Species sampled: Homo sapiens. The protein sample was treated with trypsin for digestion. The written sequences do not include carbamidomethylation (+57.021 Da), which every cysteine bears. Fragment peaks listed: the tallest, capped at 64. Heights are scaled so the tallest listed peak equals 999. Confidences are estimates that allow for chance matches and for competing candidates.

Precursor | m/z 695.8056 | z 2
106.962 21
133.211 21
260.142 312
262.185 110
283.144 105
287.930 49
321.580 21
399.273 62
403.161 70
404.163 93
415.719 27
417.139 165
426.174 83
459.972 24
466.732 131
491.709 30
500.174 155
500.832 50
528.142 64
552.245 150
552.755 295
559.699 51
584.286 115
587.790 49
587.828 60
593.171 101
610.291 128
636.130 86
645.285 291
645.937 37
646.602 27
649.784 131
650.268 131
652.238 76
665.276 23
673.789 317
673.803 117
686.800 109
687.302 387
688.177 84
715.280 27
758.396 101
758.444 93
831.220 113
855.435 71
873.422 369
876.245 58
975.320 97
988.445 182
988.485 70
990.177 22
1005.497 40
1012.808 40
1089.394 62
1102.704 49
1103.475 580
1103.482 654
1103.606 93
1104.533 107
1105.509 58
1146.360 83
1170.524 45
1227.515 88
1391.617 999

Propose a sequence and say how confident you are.
1. TWDDDY[+79.9663]VLKR (prob. 99%)

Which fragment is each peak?
758.396 y5
873.422 y6
988.445 y7
1103.475 y8
552.245 y8 2+
645.285 y9 2+
403.161 b3
876.245 b6
975.320 b7
399.273 y3-NH3
500.174 b4-H2O
260.142 a2
686.800 prec-H2O 2+
687.302 prec-NH3 2+
417.139 WDD internal
584.286 Y[+79.9663]VLK internal

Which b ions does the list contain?
b3, b6 and b7.

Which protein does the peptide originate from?
E3 ubiquitin-protein ligase HECTD1 (HECTD1, Q9ULT8), residues 1760 to 1769.

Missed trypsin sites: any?
The chain stayed uncut after K9, which makes 1.

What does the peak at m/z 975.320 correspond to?
That's b7 at m/z 975.320, in other words the first 7 residues (TWDDDYV), charge 1+.